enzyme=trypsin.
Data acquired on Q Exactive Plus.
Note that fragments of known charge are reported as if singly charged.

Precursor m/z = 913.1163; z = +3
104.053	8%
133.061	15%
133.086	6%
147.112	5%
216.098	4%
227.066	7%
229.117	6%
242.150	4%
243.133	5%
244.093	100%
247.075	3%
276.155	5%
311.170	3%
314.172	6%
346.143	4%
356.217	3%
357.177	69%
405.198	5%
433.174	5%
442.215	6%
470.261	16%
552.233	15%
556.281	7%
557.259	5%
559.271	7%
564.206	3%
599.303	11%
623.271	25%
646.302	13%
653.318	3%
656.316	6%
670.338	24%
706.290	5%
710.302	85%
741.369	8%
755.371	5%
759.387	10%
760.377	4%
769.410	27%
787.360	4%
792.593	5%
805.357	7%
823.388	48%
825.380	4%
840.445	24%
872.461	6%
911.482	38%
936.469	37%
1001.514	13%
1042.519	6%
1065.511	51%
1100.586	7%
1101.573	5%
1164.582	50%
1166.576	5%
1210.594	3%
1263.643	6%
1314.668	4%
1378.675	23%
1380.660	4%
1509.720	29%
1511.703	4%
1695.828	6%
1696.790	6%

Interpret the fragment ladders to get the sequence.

Precursor: m/z 913.1163; charge: 3+; neutral mass: 2736.327 Da.

y series read C-terminus first; origin at water plus a proton (19.018):
y1 147.112: +128.094 = K
y2 276.155: +129.043 = E
y3 405.198: +129.043 = E
y4 552.233: +147.035 = M(+15.99)
y5 623.271: +71.038 = A
y6 710.302: +87.031 = S
y7 823.388: +113.086 = L/I
y8 936.469: +113.081 = L/I
y9 1065.511: +129.042 = E
y10 1164.582: +99.071 = V
y11 1263.643: +99.061 = V
y12 1378.675: +115.032 = D
y13 1509.720: +131.045 = M
y15 1695.828: +186.108 = a gap that fits S + V (order open)
Remainder from the last y ion to MH+: 1041.51 = a gap that this step does not resolve

From a start of one proton (1.007), the b ions read from the N-terminal end:
b2 244.093: +243.086 = a gap that fits D + Q, or E + N, or G + W (order open)
b3 357.177: +113.084 = L/I
b4 470.261: +113.084 = L/I
b5 599.303: +129.042 = E
b6 670.338: +71.035 = A
b7 769.410: +99.072 = V
b8 840.445: +71.035 = A
b9 911.482: +71.037 = A
b10 1042.519: +131.037 = M

These singly charged ions give only part of the sequence: (243.086 Da)LLEAVAAM(186.108 Da)MDVVELLSAM(+15.99)EEK. L is written for L/I.

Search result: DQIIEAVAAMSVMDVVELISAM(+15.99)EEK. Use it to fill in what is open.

DQ accounts for the 243.086 gap (calc. 243.086).
SV accounts for the 186.108 gap (calc. 186.100).
Total: 2736.327 Da calculated, 2736.327 Da from the precursor.

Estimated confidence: high
Peak assignments:
mz,ion
104.05,imm. M
147.11,y1
216.10,a2
227.07,b2-NH3
229.12,VE internal
242.15,QI internal
243.13,IE internal
244.09,b2
247.08,MD internal
276.16,y2
314.17,IEA internal
346.14,VMD internal
356.22,IIE internal
357.18,b3
405.20,y3
433.17,SVMD internal
470.26,b4
552.23,y4
559.27,y5-CH4SO
599.30,b5
623.27,y5
646.30,y6-CH4SO
653.32,b6-NH3
670.34,b6
710.30,y6
759.39,y7-CH4SO
769.41,b7
823.39,y7
840.45,b8
911.48,b9
936.47,y8
1001.51,y9-CH4SO
1042.52,b10
1065.51,y9
1100.59,y10-CH4SO
1164.58,y10
1263.64,y11
1378.68,y12
1509.72,y13
1695.83,y15